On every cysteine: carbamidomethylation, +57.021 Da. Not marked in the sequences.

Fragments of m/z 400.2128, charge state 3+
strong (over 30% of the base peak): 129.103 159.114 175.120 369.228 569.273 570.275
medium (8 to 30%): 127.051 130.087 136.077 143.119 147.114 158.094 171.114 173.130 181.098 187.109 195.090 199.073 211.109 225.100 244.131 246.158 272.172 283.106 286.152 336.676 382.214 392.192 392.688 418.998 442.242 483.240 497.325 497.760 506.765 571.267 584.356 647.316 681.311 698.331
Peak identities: 158.094 -> y1-17, 159.114 -> a2, 175.120 -> y1, 187.109 -> b2, 272.172 -> y2, 369.228 -> y3, 442.242 -> y8^2, 497.325 -> y4, 497.760 -> y9-18^2, 506.765 -> y9^2, 584.356 -> y5
Top candidate: SVEGNQSKPPR
Chance of being right: 0.99
Modified residues: none
Chemical formula: C49H83N17O18
Theoretical neutral mass: 1197.6102 Da
Mass error: +5.3 ppm
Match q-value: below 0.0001
Neutral mass: 1197.617 Da
Residues whose order the peaks leave open: S1-V2, G4-Q6

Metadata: Source organism: Arabidopsis thaliana. Experimental condition: strain: Col-0; genotype: wild type; material: seedlings (cotyledons); treatment: lincomycin; time: 6 days after sowing; extract: soluble protein fraction. The peptides come from proteins digested with trypsin. Run on Q Exactive.